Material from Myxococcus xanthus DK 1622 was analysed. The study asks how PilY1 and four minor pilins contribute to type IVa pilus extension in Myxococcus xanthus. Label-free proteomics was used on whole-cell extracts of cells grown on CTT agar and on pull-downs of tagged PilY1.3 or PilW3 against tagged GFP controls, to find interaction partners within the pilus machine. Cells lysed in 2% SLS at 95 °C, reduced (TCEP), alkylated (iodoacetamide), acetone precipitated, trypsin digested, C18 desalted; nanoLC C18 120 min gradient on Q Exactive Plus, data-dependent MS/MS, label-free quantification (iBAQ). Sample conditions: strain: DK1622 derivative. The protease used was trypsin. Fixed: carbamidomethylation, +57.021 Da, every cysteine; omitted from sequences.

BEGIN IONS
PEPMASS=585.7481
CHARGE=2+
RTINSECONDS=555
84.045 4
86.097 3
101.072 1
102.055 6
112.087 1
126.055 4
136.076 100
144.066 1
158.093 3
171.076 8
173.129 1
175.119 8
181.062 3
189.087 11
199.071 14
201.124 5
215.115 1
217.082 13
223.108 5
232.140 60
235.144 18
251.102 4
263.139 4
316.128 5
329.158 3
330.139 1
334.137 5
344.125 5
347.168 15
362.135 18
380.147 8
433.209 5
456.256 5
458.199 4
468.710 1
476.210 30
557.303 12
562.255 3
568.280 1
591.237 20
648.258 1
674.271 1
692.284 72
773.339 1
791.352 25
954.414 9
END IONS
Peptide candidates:
1. ESYVTDEDGR	confident, 99%
Mods: none
Error: -1.7 ppm
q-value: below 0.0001
Marked peaks:
84.045 → Imm-E-18
102.055 → a1
112.087 → Imm-R-17
136.076 → Imm-Y
158.093 → y1-17
173.129 → internal VT-28
175.119 → y1
189.087 → a2
199.071 → b2-18
201.124 → internal VT
215.115 → y2-17
217.082 → b2
223.108 → internal SY-28
232.140 → y2
235.144 → internal YV-28
251.102 → internal SY
263.139 → internal YV
329.158 → y3-18
330.139 → y3-17
347.168 → y3
362.135 → b3-18
380.147 → b3
458.199 → y4-18
468.710 → y8-18(2+)
476.210 → y4
562.255 → b5-18
591.237 → y5
674.271 → y6-18
692.284 → y6
773.339 → y7-18
791.352 → y7
954.414 → y8